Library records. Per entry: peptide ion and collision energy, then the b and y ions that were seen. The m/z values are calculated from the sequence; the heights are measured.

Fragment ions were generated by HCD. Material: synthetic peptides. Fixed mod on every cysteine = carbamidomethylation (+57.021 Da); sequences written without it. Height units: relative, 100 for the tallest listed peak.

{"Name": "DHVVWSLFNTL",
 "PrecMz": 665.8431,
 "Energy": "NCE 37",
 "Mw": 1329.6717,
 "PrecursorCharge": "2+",
 "mz_array": [984.494,837.425,724.341,637.309,451.230,352.162,253.093,233.150,132.102],
 "intensity_array": [19.0,28.0,28.0,26.0,61.0,100.0,91.0,49.0,23.0],
 "annotation": ["b8","b7","b6","b5","b4","b3","b2","y2","y1"]}

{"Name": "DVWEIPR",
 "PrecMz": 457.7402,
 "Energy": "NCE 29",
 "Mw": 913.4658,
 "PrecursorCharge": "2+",
 "mz_array": [700.378,530.225,514.298,401.182,385.256,350.692,272.172,215.103,175.119],
 "intensity_array": [100.0,2.0,64.0,3.0,36.0,10.0,19.0,13.0,6.0],
 "annotation": ["y5","b4","y4","b3","y3","y5++","y2","b2","y1"]}

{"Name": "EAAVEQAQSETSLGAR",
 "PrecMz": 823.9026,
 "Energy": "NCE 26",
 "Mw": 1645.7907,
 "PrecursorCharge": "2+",
 "mz_array": [1446.718,1375.681,1344.628,1276.613,1147.570,1144.512,1043.464,1019.512,948.474,914.421,827.389,820.416,759.381,733.384,723.863,699.331,688.344,638.810,628.294,604.341,574.289,503.294,500.235,416.262,371.193,303.178,272.124,246.156,201.087,175.119],
 "intensity_array": [2.0,11.0,1.0,91.0,72.0,3.0,4.0,100.0,87.0,5.0,12.0,91.0,1.0,25.0,12.0,26.0,13.0,10.0,20.0,32.0,7.0,25.0,22.0,15.0,38.0,41.0,63.0,7.0,13.0,9.0],
 "annotation": ["y14","y13","b13","y12","y11","b11","b10","y10","y9","b9","b8","y8","y15++","y7","y14++","b7","y13++","y12++","b6","y6","y11++","y5","b5","y4","b4","y3","b3","y2","b2","y1"]}

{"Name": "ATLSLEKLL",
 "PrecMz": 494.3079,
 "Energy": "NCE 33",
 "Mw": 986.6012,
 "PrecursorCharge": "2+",
 "mz_array": [916.571,856.514,815.524,743.430,702.440,615.408,502.324,486.292,408.265,373.281,373.208,351.723,308.207,245.186,173.092,132.102],
 "intensity_array": [3.0,19.0,38.0,3.0,100.0,30.0,34.0,3.0,5.0,43.0,7.0,2.0,3.0,13.0,59.0,24.0],
 "annotation": ["y8","b8","y7","b7","y6","y5","y4","b5","y7++","y3","b4","y6++","y5++","y2","b2","y1"]}

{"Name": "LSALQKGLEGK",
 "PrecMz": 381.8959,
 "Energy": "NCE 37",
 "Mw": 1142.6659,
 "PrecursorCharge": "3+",
 "mz_array": [872.520,759.436,698.420,631.377,515.798,503.282,472.282,446.261,436.764,333.177,272.160,204.134,201.123,147.113],
 "intensity_array": [8.0,12.0,2.0,61.0,2.0,93.0,3.0,14.0,6.0,33.0,18.0,100.0,13.0,28.0],
 "annotation": ["y8","y7","b7","y6","y10++","y5","y9++","y4","y8++","y3","b3","y2","b2","y1"]}

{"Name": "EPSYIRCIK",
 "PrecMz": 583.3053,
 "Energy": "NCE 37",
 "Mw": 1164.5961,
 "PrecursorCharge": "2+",
 "mz_array": [1036.561,1019.498,939.508,906.414,852.476,746.383,689.413,576.329,518.784,477.198,470.258,426.742,420.228,345.210,314.135,260.197,227.103,147.113],
 "intensity_array": [8.0,12.0,100.0,7.0,42.0,4.0,63.0,58.0,47.0,1.0,20.0,15.0,19.0,4.0,2.0,12.0,5.0,52.0],
 "annotation": ["y8","b8","y7","b7","y6","b6","y5","y4","y8++","b4","y7++","y6++","y3","y5++","b3","y2","b2","y1"]}

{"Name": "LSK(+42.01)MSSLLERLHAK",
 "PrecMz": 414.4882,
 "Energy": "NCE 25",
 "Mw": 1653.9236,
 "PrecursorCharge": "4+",
 "mz_array": [789.417,753.437,676.333,642.858,624.394,577.338,533.822,514.620,502.269,490.306,433.764,377.222,371.229,356.217,355.209,327.206,312.701,295.154,289.512,218.150,201.123,147.113],
 "intensity_array": [2.0,3.0,3.0,22.0,3.0,49.0,57.0,9.0,13.0,60.0,100.0,24.0,38.0,6.0,2.0,6.0,2.0,2.0,3.0,10.0,6.0,8.0],
 "annotation": ["b7","y6","b6","y11++","y5","y10++","y9++","y13+++","b4","y8++","y7++","y6++","b3","y9+++","y3","y8+++","y5++","b5++","y7+++","y2","b2","y1"]}

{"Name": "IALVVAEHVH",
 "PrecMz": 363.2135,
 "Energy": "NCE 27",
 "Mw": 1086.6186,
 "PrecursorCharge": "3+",
 "mz_array": [903.505,790.421,691.352,592.284,521.247,487.775,452.256,397.281,395.714,392.204,346.180,298.213,296.646,255.145,196.606,185.128,156.077],
 "intensity_array": [1.0,36.0,100.0,78.0,18.0,6.0,6.0,3.0,22.0,20.0,24.0,7.0,8.0,13.0,2.0,93.0,19.0],
 "annotation": ["y8","y7","y6","y5","y4","y9++","y8++","b4","y7++","y3","y6++","b3","y5++","y2","y3++","b2","y1"]}